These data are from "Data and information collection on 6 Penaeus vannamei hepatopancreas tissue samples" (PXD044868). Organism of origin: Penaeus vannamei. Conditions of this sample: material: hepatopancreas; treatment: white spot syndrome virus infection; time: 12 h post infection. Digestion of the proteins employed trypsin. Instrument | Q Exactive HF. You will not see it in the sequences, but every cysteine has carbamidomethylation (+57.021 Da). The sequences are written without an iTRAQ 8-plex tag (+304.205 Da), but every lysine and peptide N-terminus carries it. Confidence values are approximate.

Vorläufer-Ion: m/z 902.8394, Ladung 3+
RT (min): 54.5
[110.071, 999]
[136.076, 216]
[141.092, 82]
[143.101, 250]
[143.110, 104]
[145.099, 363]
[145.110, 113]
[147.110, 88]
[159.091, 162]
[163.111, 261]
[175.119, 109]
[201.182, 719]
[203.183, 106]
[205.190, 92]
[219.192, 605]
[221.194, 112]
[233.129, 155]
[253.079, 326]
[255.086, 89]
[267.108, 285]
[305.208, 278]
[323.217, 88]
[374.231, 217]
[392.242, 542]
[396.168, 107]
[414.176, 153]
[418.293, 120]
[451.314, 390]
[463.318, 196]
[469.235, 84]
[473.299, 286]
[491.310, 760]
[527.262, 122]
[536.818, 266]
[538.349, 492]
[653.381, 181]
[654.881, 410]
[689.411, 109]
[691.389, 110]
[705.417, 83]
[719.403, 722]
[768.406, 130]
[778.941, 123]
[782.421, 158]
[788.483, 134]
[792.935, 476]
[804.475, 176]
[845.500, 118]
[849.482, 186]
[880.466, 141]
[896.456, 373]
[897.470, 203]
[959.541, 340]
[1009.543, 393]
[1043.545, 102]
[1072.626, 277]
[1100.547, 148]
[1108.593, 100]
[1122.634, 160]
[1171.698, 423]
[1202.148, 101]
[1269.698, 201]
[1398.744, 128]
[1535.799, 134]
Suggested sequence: SVPTVGNLVHEFIINEDSK
Reliability: 99%
PTMs: only the fixed ones
Calculated monoisotopic mass: 2705.4850 Da
Error: +4.2 ppm
Bond coverage: 17 of 18
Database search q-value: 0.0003
Stretches of unproven order: P3-T4
Peak assignments: H immonium at 110.071; b2 at 491.310; b11(2+) at 719.403; b1 at 392.242; y2 at 538.349; b12(2+) at 792.935; b9 at 1171.698; b10(2+) at 654.881; y6 at 1009.543; y1 at 451.314; y5 at 896.456; b7 at 959.541; b2-18 at 473.299; HE internal at 267.108; b8 at 1072.626; y8 at 1269.698; a2 at 463.318; b13(2+) at 849.482; y3 at 653.381; y7 at 1122.634; y4 at 782.421; HEF internal at 414.176; b5 at 788.483; y10 at 1535.799; y10(2+) at 768.406; y9 at 1398.744; HEFI internal at 527.262; b6 at 845.500; b4 at 689.411; HEF-18 internal at 396.168; y17(2+) at 1108.593